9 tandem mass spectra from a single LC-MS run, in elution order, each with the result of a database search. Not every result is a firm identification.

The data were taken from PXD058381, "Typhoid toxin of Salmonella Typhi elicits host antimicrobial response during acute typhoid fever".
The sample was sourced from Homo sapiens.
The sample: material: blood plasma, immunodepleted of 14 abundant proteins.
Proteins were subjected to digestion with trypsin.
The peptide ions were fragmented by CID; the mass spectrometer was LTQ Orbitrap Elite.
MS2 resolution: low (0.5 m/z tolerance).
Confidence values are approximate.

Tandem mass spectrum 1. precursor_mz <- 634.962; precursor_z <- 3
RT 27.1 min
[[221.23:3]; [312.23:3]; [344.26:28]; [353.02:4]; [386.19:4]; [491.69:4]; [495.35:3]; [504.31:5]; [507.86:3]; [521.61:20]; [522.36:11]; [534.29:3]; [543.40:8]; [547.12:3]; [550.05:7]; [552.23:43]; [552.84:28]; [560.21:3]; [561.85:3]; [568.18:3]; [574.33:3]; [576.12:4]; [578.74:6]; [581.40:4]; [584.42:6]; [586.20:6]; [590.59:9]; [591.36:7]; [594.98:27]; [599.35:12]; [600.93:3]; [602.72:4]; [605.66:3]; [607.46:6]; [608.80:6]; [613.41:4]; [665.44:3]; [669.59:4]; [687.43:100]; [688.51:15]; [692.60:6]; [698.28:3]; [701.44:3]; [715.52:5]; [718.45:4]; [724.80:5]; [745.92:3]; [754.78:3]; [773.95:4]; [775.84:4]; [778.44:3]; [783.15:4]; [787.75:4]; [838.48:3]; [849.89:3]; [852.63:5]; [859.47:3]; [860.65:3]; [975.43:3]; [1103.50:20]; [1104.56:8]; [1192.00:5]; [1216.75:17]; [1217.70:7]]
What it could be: {"[Formyl]-ATEDEGSEQKIPEATNR": 0.35}
Precursor neutral mass: 1901.864 Da
Identified fragments: 590.59: y5 | 687.43: y6 +P | 344.26: y6 2+ | 665.44: y12 2+ | 574.33: b5 | 718.45: b7 +GS | 975.43: b9 +EQ | 1103.50: b10 +K | 552.23: b10 2+ | 1216.75: b11 +I | 312.23: b3-H2O | 613.41: b6-H2O | 688.51: y6 isotope | 1104.56: b10 isotope | 1217.70: b11 isotope

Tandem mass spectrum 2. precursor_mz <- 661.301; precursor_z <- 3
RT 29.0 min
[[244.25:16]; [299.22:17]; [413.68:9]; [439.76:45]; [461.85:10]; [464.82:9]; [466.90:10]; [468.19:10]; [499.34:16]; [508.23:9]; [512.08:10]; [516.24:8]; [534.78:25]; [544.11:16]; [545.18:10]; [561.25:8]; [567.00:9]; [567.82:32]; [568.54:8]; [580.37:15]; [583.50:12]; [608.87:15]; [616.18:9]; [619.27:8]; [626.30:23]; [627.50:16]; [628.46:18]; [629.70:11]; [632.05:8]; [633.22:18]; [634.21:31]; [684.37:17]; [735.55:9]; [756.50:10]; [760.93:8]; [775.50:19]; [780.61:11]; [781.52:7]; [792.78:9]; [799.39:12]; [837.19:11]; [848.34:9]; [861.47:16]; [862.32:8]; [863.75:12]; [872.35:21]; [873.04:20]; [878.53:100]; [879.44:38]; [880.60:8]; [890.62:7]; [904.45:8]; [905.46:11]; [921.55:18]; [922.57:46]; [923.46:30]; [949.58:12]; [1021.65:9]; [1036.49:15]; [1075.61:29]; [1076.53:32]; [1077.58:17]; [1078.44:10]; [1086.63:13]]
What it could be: {"HTASAW[Dioxidation]LM[Oxidation]SAPNSGPHNR": 0.85}
PTMs: dioxidation on W6 and oxidation on M8
Explained intensity: 35%
From protein: N-acetylmuramoyl-L-alanine amidase (PGLYRP2, Q96PD5)
Precursor neutral mass: 1980.881 Da
Identified fragments: 580.37: y5 | 878.53: y8 +PNS | 439.76: y8 2+ | 949.58: y9 +A | 1036.49: y10 +S | 837.19: y15 2+ | 872.35: y16 2+ +A | 922.57: y17 2+ +T | 468.19: b5 | 799.39: b7 +W[Dioxidation]L | 904.45: b17 2+ | 861.47: y8-NH3 | 508.23: b9-H2O 2+ | 862.32: y8-NH3 isotope | 879.44: y8 isotope

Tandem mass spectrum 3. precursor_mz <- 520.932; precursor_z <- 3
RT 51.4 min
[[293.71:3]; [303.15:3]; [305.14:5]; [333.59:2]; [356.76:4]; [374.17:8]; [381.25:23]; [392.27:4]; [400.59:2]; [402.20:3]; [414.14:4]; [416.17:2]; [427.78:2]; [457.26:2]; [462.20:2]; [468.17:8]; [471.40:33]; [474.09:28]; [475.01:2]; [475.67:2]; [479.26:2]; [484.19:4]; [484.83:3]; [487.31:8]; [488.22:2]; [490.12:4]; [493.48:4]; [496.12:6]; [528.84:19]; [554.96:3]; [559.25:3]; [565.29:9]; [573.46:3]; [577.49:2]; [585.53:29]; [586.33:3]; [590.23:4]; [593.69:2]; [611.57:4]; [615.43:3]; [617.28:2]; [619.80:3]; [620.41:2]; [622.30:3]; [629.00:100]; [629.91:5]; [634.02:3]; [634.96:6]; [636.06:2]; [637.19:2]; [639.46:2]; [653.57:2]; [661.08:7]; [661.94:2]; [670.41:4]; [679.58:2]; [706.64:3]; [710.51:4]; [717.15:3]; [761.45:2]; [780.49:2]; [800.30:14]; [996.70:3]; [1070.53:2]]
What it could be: {"[Formyl]-QKWEAEPVYVQR": 0.35}
Precursor neutral mass: 1559.774 Da
Identified fragments: 303.15: y2 +QR | 402.20: y3 +V | 565.29: y4 +Y | 761.45: y6 +PV | 381.25: y6 2+ | 471.40: b3 +[Formyl]-QKW | 800.30: b6 +EAE

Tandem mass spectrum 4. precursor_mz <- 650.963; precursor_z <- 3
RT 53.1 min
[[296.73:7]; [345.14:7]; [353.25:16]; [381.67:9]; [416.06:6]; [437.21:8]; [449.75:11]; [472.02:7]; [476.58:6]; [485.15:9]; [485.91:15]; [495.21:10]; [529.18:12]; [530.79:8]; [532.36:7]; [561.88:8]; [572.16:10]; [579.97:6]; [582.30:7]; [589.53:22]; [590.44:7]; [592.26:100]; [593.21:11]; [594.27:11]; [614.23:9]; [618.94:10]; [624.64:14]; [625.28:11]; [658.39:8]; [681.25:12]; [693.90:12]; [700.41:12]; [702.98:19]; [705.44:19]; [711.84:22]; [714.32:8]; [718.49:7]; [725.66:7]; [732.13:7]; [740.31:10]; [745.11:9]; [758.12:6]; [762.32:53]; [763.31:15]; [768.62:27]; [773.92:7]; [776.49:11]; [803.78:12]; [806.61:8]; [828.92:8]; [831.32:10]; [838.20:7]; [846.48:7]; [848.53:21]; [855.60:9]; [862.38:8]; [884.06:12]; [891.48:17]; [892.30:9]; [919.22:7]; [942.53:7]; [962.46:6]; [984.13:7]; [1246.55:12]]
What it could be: {"LAAC[Carbamidomethyl]LEGNC[Carbamidomethyl]AEGLGT[Dehydrated]NYR": 0.85}
PTMs: carbamidomethylation on C4, carbamidomethylation on C9 and dehydration on T15
Explained intensity: 54%
From protein: Prothrombin (F2, P00734)
Precursor neutral mass: 1949.867 Da
Identified fragments: 592.26: y5 | 296.73: y5 2+ | 705.44: y6 +L | 353.25: y6 2+ | 762.32: y7 +G | 381.67: y7 2+ | 891.48: y8 +E | 962.46: y9 +A | 561.88: y10 2+ +C[Carbamidomethyl] | 618.94: y11 2+ +N | 711.84: y13 2+ +EG | 768.62: y14 2+ +L | 848.53: y15 2+ +C[Carbamidomethyl] | 884.06: y16 2+ +A | 416.06: b4 | 529.18: b5 +L | 658.39: b6 +E | 495.21: b9 2+ +GNC[Carbamidomethyl] | 530.79: b10 2+ +A | 1246.55: b12 +EG | 702.98: y13-H2O 2+ | 593.21: y5 isotope | 763.31: y7 isotope | 892.30: y8 isotope

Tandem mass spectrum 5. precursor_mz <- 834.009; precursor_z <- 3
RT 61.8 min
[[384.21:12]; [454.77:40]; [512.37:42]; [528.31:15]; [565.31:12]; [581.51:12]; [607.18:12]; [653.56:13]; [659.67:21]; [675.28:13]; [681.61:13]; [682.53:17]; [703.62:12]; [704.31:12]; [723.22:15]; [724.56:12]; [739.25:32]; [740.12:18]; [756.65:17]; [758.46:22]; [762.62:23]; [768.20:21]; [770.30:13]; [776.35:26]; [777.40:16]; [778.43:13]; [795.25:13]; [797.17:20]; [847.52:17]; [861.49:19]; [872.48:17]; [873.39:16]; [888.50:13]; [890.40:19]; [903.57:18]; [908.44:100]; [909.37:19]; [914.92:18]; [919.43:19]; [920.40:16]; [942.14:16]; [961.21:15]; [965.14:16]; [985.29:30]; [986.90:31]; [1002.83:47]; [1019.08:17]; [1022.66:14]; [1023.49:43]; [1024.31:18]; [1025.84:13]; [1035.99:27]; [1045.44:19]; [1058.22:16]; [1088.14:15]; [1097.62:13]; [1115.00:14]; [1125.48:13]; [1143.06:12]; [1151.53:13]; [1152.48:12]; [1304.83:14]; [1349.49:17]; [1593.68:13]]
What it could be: {"EVVSLTEAC[Carbamidomethyl]C[Carbamidomethyl]AEGADPDC[Carbamidomethyl]YD[Dehydrated]TR": 0.15, "EVVSLTEAC[Carbamidomethyl]C[Carbamidomethyl]AEGADPD[Dehydrated]C[Carbamidomethyl]YDTR": 0.15, "EVVSLTEAC[Carbamidomethyl]C[Carbamidomethyl]AEGADPDC[Carbamidomethyl]YDT[Dehydrated]R": 0.10}
The fragments leave the site open.
Precursor neutral mass: 2499.005 Da
Identified fragments (best match): 908.44: y7 | 454.77: y7 2+ | 1023.49: y8 +D | 512.37: y8 2+ | 1151.53: y10 +GA | 756.65: y13 2+ +C[Carbamidomethyl]AE | 986.90: y17 2+ | 528.31: b5 | 758.46: b7 +TE | 1349.49: b12 | 675.28: b12 2+ | 739.25: b14 2+ +GA | 797.17: b15 2+ +D | 890.40: y7-H2O | 909.37: y7 isotope | 1024.31: y8 isotope | 1152.48: y10 isotope

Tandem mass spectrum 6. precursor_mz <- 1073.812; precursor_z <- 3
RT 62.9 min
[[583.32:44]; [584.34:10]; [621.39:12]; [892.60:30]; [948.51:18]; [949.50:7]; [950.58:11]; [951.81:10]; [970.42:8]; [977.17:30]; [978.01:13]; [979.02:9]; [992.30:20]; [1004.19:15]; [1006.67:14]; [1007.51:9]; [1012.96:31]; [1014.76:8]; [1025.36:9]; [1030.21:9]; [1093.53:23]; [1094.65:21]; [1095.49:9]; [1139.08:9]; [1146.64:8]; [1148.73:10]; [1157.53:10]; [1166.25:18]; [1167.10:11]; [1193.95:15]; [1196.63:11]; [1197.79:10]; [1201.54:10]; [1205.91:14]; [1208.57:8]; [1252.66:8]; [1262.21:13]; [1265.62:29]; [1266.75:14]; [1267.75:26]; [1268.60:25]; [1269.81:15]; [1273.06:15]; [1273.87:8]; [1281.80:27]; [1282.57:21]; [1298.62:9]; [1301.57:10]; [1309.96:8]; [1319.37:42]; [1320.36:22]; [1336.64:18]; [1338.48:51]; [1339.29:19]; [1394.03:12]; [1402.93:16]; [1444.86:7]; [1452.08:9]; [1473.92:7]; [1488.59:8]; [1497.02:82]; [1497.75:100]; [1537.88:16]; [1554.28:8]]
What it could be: {"VQSTELC[Carbamidomethyl]AGHLAGGTD[Dehydrated]SC[Carbamidomethyl]QGDSGGPLVC[Carbamidomethyl]FEK": 0.45, "VQSTELC[Carbamidomethyl]AGHLAGGT[Dehydrated]DSC[Carbamidomethyl]QGDSGGPLVC[Carbamidomethyl]FEK": 0.25, "VQSTELC[Carbamidomethyl]AGHLAGGTDS[Dehydrated]C[Carbamidomethyl]QGDSGGPLVC[Carbamidomethyl]FEK": 0.20}
The fragments leave the site open.
From protein: Plasminogen (PLG, P00747)
Precursor neutral mass: 3218.414 Da
Identified fragments (best match): 583.32: y4 | 892.60: y7 +PLV | 1093.53: y10 +SGG | 1208.57: y11 +D | 1265.62: y12 +G | 948.51: y18 2+ | 977.17: y19 2+ +G | 1166.25: y23 2+ | 1201.54: y24 2+ +A | 1281.80: y25 2+ +C[Carbamidomethyl] | 1338.48: y26 2+ +L | 1402.93: y27 2+ +E | 1497.02: y29 2+ +ST | 1196.63: b11 | 1267.75: b12 +A | 1319.37: b27 2+ | 1006.67: y9 or b20 2+ | 584.34: y4 isotope | 1266.75: y12 isotope | 1268.60: b12 isotope

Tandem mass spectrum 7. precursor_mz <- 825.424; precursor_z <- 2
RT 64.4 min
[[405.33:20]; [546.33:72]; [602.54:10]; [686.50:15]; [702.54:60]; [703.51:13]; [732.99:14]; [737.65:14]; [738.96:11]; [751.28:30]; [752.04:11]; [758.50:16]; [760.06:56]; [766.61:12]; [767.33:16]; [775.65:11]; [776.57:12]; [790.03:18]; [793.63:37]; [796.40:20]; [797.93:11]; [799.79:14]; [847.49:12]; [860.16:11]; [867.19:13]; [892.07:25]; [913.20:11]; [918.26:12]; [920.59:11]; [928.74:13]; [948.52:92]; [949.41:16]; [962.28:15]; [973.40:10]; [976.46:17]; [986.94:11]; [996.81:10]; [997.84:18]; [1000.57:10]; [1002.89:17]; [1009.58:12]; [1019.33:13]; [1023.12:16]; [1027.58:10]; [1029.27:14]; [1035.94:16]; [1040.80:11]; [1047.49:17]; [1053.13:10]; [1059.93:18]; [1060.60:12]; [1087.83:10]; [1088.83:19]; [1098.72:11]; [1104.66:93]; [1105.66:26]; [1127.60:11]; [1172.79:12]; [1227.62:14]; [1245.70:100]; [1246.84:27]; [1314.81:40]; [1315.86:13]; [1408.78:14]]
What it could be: {"KIYPTVNC[Carbamidomethyl]QPLGM[Oxidation]I": 0.99}
PTMs: carbamidomethylation on C8 and oxidation on M13
Explained intensity: 51%
From protein: Kininogen-1 (KNG1, P01042)
Precursor neutral mass: 1648.833 Da
Identified fragments: 546.33: y5 | 948.52: y8 +NC[Carbamidomethyl]Q | 1047.49: y9 +V | 1245.70: y11 +PT | 1408.78: y12 +Y | 405.33: b3 +KIY | 702.54: b6 +PTV | 976.46: b8 +NC[Carbamidomethyl] | 1104.66: b9 +Q | 1314.81: b11 +PL | 760.06: b13 2+ +GM[Oxidation] | 1227.62: y11-H2O | 703.51: b6 isotope | 949.41: y8 isotope | 1105.66: b9 isotope | 1246.84: y11 isotope | 1315.86: b11 isotope

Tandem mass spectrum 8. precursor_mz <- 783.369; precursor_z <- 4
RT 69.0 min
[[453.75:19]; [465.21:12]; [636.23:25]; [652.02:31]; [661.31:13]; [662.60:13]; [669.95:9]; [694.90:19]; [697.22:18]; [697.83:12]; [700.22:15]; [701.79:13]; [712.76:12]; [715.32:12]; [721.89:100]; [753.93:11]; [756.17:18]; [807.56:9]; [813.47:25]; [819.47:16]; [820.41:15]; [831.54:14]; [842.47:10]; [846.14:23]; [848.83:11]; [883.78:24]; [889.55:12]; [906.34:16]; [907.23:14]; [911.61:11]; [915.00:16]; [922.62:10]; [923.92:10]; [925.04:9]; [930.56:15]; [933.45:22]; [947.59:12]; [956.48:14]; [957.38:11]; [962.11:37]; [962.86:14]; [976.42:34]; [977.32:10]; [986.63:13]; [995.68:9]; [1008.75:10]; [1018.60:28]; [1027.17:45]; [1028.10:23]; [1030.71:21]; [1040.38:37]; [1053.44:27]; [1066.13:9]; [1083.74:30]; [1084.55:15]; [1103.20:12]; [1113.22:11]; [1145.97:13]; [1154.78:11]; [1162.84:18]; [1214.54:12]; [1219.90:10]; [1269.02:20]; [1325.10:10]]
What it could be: {"C[Carbamidomethyl]SPHLVLSALTSD[Dehydrated]NHGATYAFSGTHYWR": 0.50, "C[Carbamidomethyl]SPHLVLSALTS[Dehydrated]DNHGATYAFSGTHYWR": 0.20, "C[Carbamidomethyl]SPHLVLSALTSDNHGAT[Dehydrated]YAFSGTHYWR": 0.10}
The fragments leave the site open.
Precursor neutral mass: 3129.447 Da
Identified fragments (best match): 661.31: y4 | 819.47: y6 +GT | 906.34: y7 +S | 1053.44: y8 +F | 694.90: y11 2+ +TYA | 976.42: y17 2+ | 1027.17: y18 2+ +T | 1083.74: y19 2+ +L | 1162.84: y21 2+ +SA | 1325.10: y24 2+ +LVL | 962.11: y26 3+ +PH | 922.62: b18 2+ | 1113.22: b21 2+ +YAF

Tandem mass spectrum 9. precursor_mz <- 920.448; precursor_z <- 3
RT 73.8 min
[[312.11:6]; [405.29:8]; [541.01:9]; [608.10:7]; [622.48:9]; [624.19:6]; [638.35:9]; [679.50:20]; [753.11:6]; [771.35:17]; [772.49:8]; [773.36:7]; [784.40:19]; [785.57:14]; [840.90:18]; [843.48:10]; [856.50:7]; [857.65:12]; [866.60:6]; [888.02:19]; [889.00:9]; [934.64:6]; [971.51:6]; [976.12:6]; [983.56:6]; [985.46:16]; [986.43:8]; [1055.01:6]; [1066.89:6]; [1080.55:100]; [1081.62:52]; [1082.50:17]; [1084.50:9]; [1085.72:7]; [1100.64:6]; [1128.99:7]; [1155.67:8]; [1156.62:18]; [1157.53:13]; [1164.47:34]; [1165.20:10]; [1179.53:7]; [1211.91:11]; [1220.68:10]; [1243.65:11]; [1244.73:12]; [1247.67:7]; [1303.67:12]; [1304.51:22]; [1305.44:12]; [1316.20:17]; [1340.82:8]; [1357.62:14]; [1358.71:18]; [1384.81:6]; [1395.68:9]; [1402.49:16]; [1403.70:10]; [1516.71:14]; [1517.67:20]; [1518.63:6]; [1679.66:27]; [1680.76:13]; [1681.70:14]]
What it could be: {"[Formyl]-C[Carbamidomethyl]PFPSRPDNGFVNYPAKPTLYYK": 0.35}
Precursor neutral mass: 2758.322 Da
Identified fragments: 784.40: y6 | 983.56: y8 +AK | 1080.55: y9 +P | 541.01: y9 2+ | 1243.65: y10 +Y | 622.48: y10 2+ | 1357.62: y11 +N | 679.50: y11 2+ | 888.02: y15 2+ | 1164.47: y20 2+ | 985.46: b8 | 1156.62: b10 +NG | 1303.67: b11 +F | 1402.49: b12 +V | 1516.71: b13 +N | 1679.66: b14 +Y | 986.43: b8 isotope | 1081.62: y9 isotope | 1157.53: b10 isotope | 1680.76: b14 isotope